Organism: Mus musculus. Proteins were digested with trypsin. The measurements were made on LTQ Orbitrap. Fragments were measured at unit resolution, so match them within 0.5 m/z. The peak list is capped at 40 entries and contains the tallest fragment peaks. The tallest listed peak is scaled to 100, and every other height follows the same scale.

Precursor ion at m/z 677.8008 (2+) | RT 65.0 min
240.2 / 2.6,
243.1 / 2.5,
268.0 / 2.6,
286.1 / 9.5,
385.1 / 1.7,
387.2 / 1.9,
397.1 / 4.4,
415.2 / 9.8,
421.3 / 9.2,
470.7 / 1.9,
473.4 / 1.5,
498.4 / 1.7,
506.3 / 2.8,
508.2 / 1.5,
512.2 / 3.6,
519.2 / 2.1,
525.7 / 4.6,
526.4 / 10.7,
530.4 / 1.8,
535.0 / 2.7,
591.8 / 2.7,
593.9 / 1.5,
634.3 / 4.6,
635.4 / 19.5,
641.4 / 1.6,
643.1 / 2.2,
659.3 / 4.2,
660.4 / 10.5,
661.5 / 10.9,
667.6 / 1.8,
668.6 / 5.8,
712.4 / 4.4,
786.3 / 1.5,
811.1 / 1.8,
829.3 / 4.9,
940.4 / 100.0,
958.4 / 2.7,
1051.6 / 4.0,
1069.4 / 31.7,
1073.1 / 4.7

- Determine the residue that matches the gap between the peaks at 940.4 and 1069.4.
  The peaks are 129.0 apart, matching glutamate (E) with residue mass 129.0.

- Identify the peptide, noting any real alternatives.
  DGIEPMWEDEK(+6.02), 99%

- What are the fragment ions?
  712.4 → y5
940.4 → y7 +PM
1069.4 → y8 +E
591.8 → y9++ +I
286.1 → b3 +DGI
415.2 → b4 +E
512.2 → b5 +P
829.3 → b7 +MW
958.4 → b8 +E
1051.6 → y8-H2O
268.0 → b3-H2O
526.4 → y8-H2O++ or y4

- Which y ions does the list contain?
  y5, y7, y8 and y9.

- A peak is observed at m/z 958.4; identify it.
  m/z 958.4 = b8; the first 8 residues (DGIEPMWE), charge 1+.

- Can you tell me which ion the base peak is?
  It is y7 at m/z 940.4: the last 7 residues (PMWEDEK), charge 1+.

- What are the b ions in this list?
  b3, b4, b5, b7 and b8.